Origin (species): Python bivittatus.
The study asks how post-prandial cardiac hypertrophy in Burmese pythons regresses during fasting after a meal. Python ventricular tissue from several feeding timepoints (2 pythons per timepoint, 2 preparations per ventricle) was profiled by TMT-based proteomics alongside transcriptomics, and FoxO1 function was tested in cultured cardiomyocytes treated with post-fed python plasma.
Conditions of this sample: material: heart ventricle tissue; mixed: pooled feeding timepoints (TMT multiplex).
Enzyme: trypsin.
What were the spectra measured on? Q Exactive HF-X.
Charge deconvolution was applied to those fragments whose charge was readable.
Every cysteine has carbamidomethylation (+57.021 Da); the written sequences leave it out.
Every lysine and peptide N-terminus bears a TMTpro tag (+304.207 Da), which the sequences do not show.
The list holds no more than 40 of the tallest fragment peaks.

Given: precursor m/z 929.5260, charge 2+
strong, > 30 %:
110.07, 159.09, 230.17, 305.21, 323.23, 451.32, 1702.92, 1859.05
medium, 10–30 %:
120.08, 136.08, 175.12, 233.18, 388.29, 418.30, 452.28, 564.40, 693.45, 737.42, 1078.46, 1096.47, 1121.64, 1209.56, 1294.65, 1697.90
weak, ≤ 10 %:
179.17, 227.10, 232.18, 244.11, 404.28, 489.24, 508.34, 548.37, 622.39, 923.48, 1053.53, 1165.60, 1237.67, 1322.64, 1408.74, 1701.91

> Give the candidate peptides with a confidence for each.
FGIDGEELELK
Posterior probability: 0.99
Runners-up: n/a

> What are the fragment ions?
Imm-F = 120.08, intact tag = 305.21, y1 = 451.32, b1 = 452.28, y2 = 564.40, b3 = 622.39, y3 = 693.45, b4 = 737.42, b6 = 923.48, y7 = 1121.64, b8 = 1165.60, b9 = 1294.65

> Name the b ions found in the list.
b1, b3, b4, b6, b8 and b9.

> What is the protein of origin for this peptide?
RNA 3'-terminal phosphate cyclase-like protein (RCL1, A0A9F2R006), residues 143 to 153.

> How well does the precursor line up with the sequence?
m/z (calc) = 929.5263; error = -0.3 ppm.

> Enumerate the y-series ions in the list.
y1, y2, y3 and y7.